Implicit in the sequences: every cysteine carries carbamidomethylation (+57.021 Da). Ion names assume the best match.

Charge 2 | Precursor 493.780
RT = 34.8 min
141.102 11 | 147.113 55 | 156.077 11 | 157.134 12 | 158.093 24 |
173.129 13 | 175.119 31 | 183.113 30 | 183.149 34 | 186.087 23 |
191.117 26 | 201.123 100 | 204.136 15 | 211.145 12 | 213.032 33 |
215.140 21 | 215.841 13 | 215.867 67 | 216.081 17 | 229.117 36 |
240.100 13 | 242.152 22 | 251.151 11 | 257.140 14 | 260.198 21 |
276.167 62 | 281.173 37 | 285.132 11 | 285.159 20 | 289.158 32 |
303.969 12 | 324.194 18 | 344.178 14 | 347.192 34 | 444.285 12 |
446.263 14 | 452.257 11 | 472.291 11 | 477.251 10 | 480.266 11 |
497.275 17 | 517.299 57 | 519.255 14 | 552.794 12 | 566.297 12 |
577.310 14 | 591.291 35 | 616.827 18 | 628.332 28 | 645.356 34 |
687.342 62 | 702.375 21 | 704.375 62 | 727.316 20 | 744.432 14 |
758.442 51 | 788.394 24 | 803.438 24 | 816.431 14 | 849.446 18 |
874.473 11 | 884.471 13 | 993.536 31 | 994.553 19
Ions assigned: 147.113 y1 | 347.192 y3 | 446.263 y4 | 517.299 y5 | 645.356 y6 | 758.442 y7 | 229.117 b2 | 628.332 y6-NH3 | 324.194 b3-H2O | 201.123 a2 | 242.152 internal AVA
Sequence: EVLQAVAEK (99%)
Mods: none | Elemental formula: C43H75N11O15 | Calculated monoisotopic mass: 985.5444 Da | Matched intensity: 28% | Backbone bonds with an ion: 6 of 8 | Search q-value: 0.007 | Organism: Bos taurus | Order not shown by the fragments: E1-V2, A7-E8

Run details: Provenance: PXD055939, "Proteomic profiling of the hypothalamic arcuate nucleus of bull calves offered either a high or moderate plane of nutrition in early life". Sample species: Bos taurus. The study asks how a high versus moderate plane of nutrition from 2 to 12 weeks of age affects the proteome of the hypothalamic arcuate nucleus in dairy bull calves, in the context of earlier reproductive development. Arcuate nucleus tissue was collected at 12 weeks of age from calves in both diet groups and analysed by label-free proteomics, alongside miRNA and mRNA sequencing. Sample details: material: hypothalamic arcuate nucleus. The peptides come from proteins digested with trypsin. Fragmentation by HCD; spectra measured on Q Exactive HF.